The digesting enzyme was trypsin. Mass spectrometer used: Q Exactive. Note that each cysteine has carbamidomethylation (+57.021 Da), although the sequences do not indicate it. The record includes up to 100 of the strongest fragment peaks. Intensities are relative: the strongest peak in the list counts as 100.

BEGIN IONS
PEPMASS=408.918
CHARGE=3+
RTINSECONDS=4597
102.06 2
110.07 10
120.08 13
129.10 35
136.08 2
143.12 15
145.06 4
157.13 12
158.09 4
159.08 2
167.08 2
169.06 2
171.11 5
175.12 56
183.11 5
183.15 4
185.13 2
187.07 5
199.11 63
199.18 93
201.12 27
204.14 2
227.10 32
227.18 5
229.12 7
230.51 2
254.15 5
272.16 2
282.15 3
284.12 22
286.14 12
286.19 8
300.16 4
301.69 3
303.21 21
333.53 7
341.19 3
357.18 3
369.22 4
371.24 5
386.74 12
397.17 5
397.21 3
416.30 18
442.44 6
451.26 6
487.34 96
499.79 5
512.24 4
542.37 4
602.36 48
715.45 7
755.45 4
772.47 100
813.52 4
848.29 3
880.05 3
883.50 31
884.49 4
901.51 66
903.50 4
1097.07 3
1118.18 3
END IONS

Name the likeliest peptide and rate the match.
1. LIPEGLDALKR - 99%

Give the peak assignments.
{"imm. E": 102.06, "int GL-CO": 143.12, "int AL-CO": 157.13, "y1-NH3": 158.09, "int EG-CO": 159.08, "int EG-H2O": 169.06, "int GL": 171.11, "y1": 175.12, "int AL": 185.13, "int EG": 187.07, "int PE-CO": 199.11, "a2": 199.18, "int LD-CO": 201.12, "int PE": 227.10, "b2": 227.18, "int LD": 229.12, "int EGL-H2O": 282.15, "int PEG": 284.12, "int GLD": 286.14, "y2-NH3": 286.19, "int EGL": 300.16, "y5++": 301.69, "y2": 303.21, "y9+++": 333.53, "int GLDA": 357.18, "y7++": 386.74, "y3": 416.30, "y8++": 451.26, "y4": 487.34, "y9++": 499.79, "int PEGLD": 512.24, "y5": 602.36, "y6": 715.45, "y7-NH3": 755.45, "y7": 772.47, "y8-H2O": 883.50, "y8-NH3": 884.49, "y8": 901.51}